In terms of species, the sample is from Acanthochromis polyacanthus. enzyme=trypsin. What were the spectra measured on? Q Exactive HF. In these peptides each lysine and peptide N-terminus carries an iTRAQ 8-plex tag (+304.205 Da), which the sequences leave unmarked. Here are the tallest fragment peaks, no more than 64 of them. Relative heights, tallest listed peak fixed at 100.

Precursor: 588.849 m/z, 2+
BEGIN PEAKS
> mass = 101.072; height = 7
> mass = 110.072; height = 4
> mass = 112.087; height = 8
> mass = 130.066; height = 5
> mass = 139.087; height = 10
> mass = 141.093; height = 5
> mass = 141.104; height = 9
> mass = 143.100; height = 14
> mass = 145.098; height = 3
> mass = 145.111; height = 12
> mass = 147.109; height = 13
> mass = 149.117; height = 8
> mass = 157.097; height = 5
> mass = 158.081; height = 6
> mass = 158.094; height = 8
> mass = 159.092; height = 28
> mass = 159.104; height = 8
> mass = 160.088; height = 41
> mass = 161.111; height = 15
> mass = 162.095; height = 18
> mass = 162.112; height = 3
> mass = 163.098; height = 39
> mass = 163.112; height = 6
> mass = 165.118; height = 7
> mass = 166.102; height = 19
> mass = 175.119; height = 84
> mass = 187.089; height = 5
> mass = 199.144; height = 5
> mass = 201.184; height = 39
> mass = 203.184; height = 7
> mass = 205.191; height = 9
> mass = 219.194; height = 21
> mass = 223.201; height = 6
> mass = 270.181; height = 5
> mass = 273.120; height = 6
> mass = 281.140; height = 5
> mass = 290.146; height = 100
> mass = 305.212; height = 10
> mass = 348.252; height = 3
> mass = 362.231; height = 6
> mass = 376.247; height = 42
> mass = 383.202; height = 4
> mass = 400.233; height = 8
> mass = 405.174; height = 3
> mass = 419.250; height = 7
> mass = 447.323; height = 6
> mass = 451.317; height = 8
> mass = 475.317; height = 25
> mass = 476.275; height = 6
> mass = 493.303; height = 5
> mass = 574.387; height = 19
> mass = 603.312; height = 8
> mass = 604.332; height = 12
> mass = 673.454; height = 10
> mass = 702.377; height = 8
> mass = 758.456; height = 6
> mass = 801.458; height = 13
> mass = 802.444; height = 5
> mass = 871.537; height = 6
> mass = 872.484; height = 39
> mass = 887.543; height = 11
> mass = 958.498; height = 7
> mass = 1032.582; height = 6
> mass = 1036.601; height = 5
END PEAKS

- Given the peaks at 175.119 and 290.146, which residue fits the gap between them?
  A residue mass of 115.027, that of aspartate (D), matches the observed gap of 115.027.

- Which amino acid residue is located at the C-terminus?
  The residue is arginine (R).

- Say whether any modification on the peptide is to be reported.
  Modifications to report: none.

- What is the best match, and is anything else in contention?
  1. AVVVVDDR	firm, 99%

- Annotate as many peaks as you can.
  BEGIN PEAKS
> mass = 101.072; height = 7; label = ?
> mass = 110.072; height = 4; label = ?
> mass = 112.087; height = 8; label = imm R-NH3
> mass = 130.066; height = 5; label = ?
> mass = 139.087; height = 10; label = ?
> mass = 141.093; height = 5; label = ?
> mass = 141.104; height = 9; label = ?
> mass = 143.100; height = 14; label = ?
> mass = 145.098; height = 3; label = ?
> mass = 145.111; height = 12; label = ?
> mass = 147.109; height = 13; label = ?
> mass = 149.117; height = 8; label = ?
> mass = 157.097; height = 5; label = ?
> mass = 158.081; height = 6; label = ?
> mass = 158.094; height = 8; label = y1-NH3
> mass = 159.092; height = 28; label = ?
> mass = 159.104; height = 8; label = ?
> mass = 160.088; height = 41; label = ?
> mass = 161.111; height = 15; label = ?
> mass = 162.095; height = 18; label = ?
> mass = 162.112; height = 3; label = ?
> mass = 163.098; height = 39; label = ?
> mass = 163.112; height = 6; label = ?
> mass = 165.118; height = 7; label = ?
> mass = 166.102; height = 19; label = ?
> mass = 175.119; height = 84; label = y1
> mass = 187.089; height = 5; label = ?
> mass = 199.144; height = 5; label = ?
> mass = 201.184; height = 39; label = ?
> mass = 203.184; height = 7; label = ?
> mass = 205.191; height = 9; label = ?
> mass = 219.194; height = 21; label = ?
> mass = 223.201; height = 6; label = ?
> mass = 270.181; height = 5; label = ?
> mass = 273.120; height = 6; label = y2-NH3
> mass = 281.140; height = 5; label = ?
> mass = 290.146; height = 100; label = y2
> mass = 305.212; height = 10; label = cleaved tag
> mass = 348.252; height = 3; label = a1
> mass = 362.231; height = 6; label = ?
> mass = 376.247; height = 42; label = b1
> mass = 383.202; height = 4; label = ?
> mass = 400.233; height = 8; label = ?
> mass = 405.174; height = 3; label = y3
> mass = 419.250; height = 7; label = ?
> mass = 447.323; height = 6; label = a2
> mass = 451.317; height = 8; label = ?
> mass = 475.317; height = 25; label = b2
> mass = 476.275; height = 6; label = ?
> mass = 493.303; height = 5; label = ?
> mass = 574.387; height = 19; label = b3
> mass = 603.312; height = 8; label = y5
> mass = 604.332; height = 12; label = ?
> mass = 673.454; height = 10; label = b4
> mass = 702.377; height = 8; label = y6
> mass = 758.456; height = 6; label = ?
> mass = 801.458; height = 13; label = y7
> mass = 802.444; height = 5; label = ?
> mass = 871.537; height = 6; label = ?
> mass = 872.484; height = 39; label = ?
> mass = 887.543; height = 11; label = b6
> mass = 958.498; height = 7; label = ?
> mass = 1032.582; height = 6; label = ?
> mass = 1036.601; height = 5; label = ?
END PEAKS

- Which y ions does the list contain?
  y1, y2, y3, y5, y6 and y7.